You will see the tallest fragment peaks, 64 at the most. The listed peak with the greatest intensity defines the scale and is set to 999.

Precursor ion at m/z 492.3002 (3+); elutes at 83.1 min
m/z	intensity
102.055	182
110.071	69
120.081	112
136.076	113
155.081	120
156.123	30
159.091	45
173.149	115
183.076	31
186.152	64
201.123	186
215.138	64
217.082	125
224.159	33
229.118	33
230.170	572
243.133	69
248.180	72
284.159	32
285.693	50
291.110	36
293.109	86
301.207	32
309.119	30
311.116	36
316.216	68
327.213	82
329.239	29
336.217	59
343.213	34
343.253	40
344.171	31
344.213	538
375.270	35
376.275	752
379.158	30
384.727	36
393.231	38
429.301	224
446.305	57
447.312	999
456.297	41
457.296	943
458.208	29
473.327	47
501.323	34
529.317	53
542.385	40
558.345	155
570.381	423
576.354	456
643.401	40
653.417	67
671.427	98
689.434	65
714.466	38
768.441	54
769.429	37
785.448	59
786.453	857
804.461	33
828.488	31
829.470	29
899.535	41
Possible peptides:
  (tmt)-NLLTDLEAK(tmt) (secure, 99%)
Modified residues: a TMT 6/10/11-plex tag on the N-terminus and a TMT 6/10/11-plex tag on K9; Formula: C60[13C]8H117N13[15N]2O20; Error: -1.4 ppm; Intensity explained: 79%; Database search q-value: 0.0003; Protein match: Pregnancy zone protein (LOC506828, F1MJK3); Residues: 71-79; Neutral mass: 1473.879 Da; Residues the ladder does not order: none
Ions assigned:
102.055	182	E immonium
110.071	69	?
120.081	112	?
136.076	113	?
155.081	120	?
156.123	30	?
159.091	45	?
173.149	115	?
183.076	31	?
186.152	64	?
201.123	186	int. DL-CO
215.138	64	int. LT
217.082	125	int. TD
224.159	33	y2^2
229.118	33	int. DL
230.170	572	cleaved tag
243.133	69	int. LE
248.180	72	?
284.159	32	?
285.693	50	?
291.110	36	?
293.109	86	?
301.207	32	?
309.119	30	?
311.116	36	?
316.216	68	a1
327.213	82	?
329.239	29	?
336.217	59	y4-H2O^2
343.213	34	?
343.253	40	?
344.171	31	?
344.213	538	b1
375.270	35	?
376.275	752	y1
379.158	30	?
384.727	36	?
393.231	38	?
429.301	224	a2
446.305	57	?
447.312	999	y2
456.297	41	?
457.296	943	b2
458.208	29	?
473.327	47	?
501.323	34	?
529.317	53	?
542.385	40	a3
558.345	155	y3-H2O
570.381	423	b3
576.354	456	y3
643.401	40	?
653.417	67	b4-H2O
671.427	98	b4
689.434	65	y4
714.466	38	?
768.441	54	b5-H2O
769.429	37	b5-NH3
785.448	59	?
786.453	857	b5
804.461	33	y5
828.488	31	?
829.470	29	?
899.535	41	b6

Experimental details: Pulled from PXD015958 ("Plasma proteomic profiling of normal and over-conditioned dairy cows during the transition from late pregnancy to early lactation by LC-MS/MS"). Source species: Bos taurus. Sample conditions: strain: Holstein; material: blood plasma. Digested with trypsin. Run on Q Exactive Plus.